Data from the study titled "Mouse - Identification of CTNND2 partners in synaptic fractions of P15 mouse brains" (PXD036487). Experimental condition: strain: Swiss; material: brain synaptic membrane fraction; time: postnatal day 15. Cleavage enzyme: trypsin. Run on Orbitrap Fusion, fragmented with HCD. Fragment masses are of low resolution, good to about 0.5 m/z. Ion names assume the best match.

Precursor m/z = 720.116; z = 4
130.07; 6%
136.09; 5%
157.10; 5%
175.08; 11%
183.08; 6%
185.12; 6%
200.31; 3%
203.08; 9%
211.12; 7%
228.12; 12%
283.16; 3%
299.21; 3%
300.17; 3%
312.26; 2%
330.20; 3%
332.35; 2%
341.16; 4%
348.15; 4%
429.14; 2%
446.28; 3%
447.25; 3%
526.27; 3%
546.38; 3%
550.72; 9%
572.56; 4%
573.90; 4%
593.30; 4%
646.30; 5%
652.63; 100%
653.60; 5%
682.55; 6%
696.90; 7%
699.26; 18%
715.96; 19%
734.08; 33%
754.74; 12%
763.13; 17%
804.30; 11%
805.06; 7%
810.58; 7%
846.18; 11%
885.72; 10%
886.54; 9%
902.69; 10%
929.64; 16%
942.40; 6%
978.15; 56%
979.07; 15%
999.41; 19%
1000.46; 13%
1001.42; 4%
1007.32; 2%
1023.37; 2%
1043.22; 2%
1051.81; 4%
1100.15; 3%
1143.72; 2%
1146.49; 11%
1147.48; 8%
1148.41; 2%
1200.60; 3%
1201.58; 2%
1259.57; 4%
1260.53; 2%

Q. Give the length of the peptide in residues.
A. 26 residues in total.

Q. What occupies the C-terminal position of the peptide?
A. Lysine, written K.

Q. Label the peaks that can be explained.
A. 332.35 y3 +GQK | 593.30 y5 +FN | 942.40 y8 +GEY | 999.41 y9 +G | 1146.49 y10 +F | 573.90 y10++ | 1259.57 y11 +L | 929.64 y16++ | 228.12 b2 +LN | 299.21 b3 +A | 696.90 b13++ | 130.07 y1-NH3 | 429.14 y4-NH3 | 211.12 b2-NH3 | 715.96 precursor-H2O++++ | 136.09 Y immonium | 1000.46 y9 iso1 | 1147.48 y10 iso1 | 1260.53 y11 iso1

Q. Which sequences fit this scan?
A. LNASLSAHPEKDELILFGGEYFNGQK, 99%

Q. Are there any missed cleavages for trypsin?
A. missed=1; after K11.

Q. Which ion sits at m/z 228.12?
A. The ion b2 accounts for m/z 228.12: the first 2 residues (LN), charge 1+.

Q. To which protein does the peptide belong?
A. Kelch domain-containing protein 4 (Klhdc4, Q921I2), residues 65 to 90.

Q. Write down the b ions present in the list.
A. b2, b3 and b13.